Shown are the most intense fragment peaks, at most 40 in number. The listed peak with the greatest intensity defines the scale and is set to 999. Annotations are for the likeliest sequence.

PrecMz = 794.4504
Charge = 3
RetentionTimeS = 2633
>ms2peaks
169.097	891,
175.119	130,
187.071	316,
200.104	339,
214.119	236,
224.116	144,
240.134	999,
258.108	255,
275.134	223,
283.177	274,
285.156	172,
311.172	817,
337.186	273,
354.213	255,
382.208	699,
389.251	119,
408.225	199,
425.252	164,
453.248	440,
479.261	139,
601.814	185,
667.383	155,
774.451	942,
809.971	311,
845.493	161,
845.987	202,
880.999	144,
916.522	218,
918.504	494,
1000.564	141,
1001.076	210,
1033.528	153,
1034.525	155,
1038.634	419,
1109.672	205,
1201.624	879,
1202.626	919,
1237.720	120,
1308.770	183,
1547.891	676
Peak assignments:
175.119,y1
1038.634,y9
1109.672,y10
1237.720,y11
1308.770,y12
1547.891,y15
774.451,y15^2
809.971,y16^2
845.493,y17^2
880.999,y18^2
916.522,y19^2
1000.564,y21^2
214.119,b3
311.172,b4
382.208,b5
479.261,b6
283.177,a4
354.213,a5
240.134,int. AAP
285.156,int. AAAA
337.186,int. APAP
408.225,int. PAPAA
425.252,int. QAPK
453.248,int. PAAAAA
Candidates:
1) AAAPAPAAAAAPAAAQAPKLEVSPLR (0.99)
Chemical formula: C106H177N31O31; Monoisotopic mass: 2380.3227 Da; Explained intensity: 60%; Cleavages seen: 14 of 25; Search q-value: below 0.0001; From protein: Dihydrolipoamide acetyltransferase component of pyruvate dehydrogenase complex (sucB, A0ABY6I6W8); Location: 344-369; Species: Streptomyces peucetius; Precursor neutral mass: 2380.329 Da; Order not shown by the fragments: P12-A14, P18-L25
Likely interfering peptide: ADAQPADGPEFVTLR, charge 2, m/z 793.90; its peaks: b2 187.071, b3 258.108, y3 389.251, y8 918.504, y9 1033.528, y11 1201.624

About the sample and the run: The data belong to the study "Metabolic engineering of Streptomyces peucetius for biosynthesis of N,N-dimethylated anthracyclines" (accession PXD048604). Organism of origin: Streptomyces peucetius subsp. caesius. The proteins underwent trypsin digestion. Acquisition: HCD on Q Exactive HF.